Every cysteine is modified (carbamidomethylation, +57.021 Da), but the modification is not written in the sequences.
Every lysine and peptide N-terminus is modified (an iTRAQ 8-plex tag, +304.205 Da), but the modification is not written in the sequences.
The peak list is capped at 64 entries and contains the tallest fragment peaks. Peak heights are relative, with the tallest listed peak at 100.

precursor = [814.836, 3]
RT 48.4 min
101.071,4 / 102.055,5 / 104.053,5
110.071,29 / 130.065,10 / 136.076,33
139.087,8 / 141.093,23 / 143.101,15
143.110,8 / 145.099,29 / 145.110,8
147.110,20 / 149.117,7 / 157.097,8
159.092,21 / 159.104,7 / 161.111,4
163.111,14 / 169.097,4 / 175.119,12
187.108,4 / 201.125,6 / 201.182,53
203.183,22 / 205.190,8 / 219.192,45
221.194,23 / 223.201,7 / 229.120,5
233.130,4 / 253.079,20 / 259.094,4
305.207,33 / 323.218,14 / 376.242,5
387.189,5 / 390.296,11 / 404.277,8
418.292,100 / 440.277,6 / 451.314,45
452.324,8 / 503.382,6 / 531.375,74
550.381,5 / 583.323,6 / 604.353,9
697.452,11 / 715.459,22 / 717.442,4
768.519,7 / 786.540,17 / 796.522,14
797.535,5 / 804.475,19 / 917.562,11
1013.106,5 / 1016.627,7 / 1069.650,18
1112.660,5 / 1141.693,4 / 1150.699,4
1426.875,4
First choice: ILSADLVTAEELKK (prob. 0.90)
Modifications: only the fixed ones | Bonds covered: 6 of 13 | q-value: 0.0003 | Measured neutral mass: 2441.486 Da | Order not shown by the fragments: S3-D5, T8-K13
Peak annotations: 451.314 -> y1+, 1426.875 -> y7+, 1013.106 -> y13++, 418.292 -> b1+, 531.375 -> b2+, 804.475 -> b5+, 917.562 -> b6+, 1016.627 -> b7+, 390.296 -> a1+, 503.382 -> a2+, 387.189 -> LSAD internal, 102.055 -> immonium E

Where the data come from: The sample material stems from Penaeus vannamei. Sample conditions: material: hepatopancreas; treatment: white spot syndrome virus infection; time: 12 h post infection. enzyme=trypsin. MS instrument: Q Exactive HF.